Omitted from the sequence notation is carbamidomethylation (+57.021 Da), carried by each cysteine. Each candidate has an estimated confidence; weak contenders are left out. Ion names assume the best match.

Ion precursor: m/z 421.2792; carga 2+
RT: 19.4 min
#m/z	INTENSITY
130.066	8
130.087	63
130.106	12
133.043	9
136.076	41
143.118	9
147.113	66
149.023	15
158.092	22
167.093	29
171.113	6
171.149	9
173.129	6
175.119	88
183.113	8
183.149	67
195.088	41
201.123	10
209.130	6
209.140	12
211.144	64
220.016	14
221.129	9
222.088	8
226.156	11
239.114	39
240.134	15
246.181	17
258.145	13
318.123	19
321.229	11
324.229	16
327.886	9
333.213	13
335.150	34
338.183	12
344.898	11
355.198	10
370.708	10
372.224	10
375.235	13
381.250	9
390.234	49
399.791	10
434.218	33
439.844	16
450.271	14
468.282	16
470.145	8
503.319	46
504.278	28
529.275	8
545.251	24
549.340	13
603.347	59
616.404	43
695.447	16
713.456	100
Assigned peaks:
m/z 130.09: y1-NH3
m/z 147.11: y1
m/z 209.13: b2-NH3
m/z 226.16: b2
m/z 240.13: internal-IGS-H2O
m/z 246.18: y2
m/z 258.15: internal-IGS
m/z 321.23: b3-H2O
m/z 324.23: internal-PLI
m/z 333.21: y3
m/z 372.22: y4-H2O
m/z 381.25: internal-PLIG
m/z 390.23: y4
m/z 468.28: internal-PLIGS
m/z 503.32: y5
m/z 616.40: y6
m/z 695.45: b7
m/z 713.46: y7
Proposed peptide: KPLIGSVK (near certain, 99%)
Calculated monoisotopic mass: 840.5433 Da | Intensity explained: 38% | Backbone bonds with an ion: 7 of 7 | Protein: Cadherin-5 (CDH5, F7AWA5) | Organism: Equus caballus

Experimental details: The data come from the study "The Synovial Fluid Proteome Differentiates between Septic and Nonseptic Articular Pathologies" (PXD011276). Material from Equus caballus was analysed. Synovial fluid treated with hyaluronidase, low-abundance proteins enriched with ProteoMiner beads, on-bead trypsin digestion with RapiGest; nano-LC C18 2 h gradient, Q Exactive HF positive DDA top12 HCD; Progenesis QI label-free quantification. Sample details: material: synovial fluid; health: osteoarthritis; extract: ProteoMiner low-abundance protein enrichment, on-bead tryptic digest. The digesting enzyme was trypsin.